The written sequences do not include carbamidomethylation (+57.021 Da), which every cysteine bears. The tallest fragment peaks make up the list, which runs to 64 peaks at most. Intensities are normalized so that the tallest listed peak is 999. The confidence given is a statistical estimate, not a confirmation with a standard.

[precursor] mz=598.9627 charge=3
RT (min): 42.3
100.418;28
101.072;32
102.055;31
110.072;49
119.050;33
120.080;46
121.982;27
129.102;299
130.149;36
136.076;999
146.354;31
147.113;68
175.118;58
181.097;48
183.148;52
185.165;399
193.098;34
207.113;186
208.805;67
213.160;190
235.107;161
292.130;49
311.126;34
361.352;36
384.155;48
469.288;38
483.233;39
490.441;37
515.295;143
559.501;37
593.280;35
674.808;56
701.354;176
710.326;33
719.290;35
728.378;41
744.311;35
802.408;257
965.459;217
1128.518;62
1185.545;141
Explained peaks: 102.055 = immonium E, 136.076 = immonium Y, 175.118 = y1, 185.165 = a2, 207.113 = YA-CO internal, 213.160 = b2, 235.107 = YA internal, 292.130 = AYG internal, 384.155 = YGY internal, 483.233 = y8 2+, 515.295 = y4, 593.280 = y10 2+, 674.808 = y11 2+, 701.354 = y6, 710.326 = y12 2+, 802.408 = y7, 965.459 = y8, 1128.518 = y9, 1185.545 = y10
Rank 1: VLYAYGYYTGEPS[Formyl]KR (good, 85%)
Matched intensity: 74%
Backbone bonds with an ion: 10 of 14
Protein match: Glutathione S-transferase 3, mitochondrial (MGST3, O14880)
Residues: 98-112
Organism: Homo sapiens
Measured neutral mass: 1793.866 Da
Order taken from the database: V1-L2, G10-E11, P12-K14

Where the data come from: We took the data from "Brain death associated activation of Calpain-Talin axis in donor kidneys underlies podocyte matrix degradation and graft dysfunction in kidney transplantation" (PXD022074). The sample derives from Homo sapiens. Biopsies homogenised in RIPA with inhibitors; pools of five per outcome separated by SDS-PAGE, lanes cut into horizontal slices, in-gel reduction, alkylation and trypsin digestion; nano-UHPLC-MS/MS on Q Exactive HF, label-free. The sample: run type: fraction series; material: kidney cortex biopsy, pooled; fraction: gel slice 22. The protease here was trypsin. Instrument for these spectra: Q Exactive HF.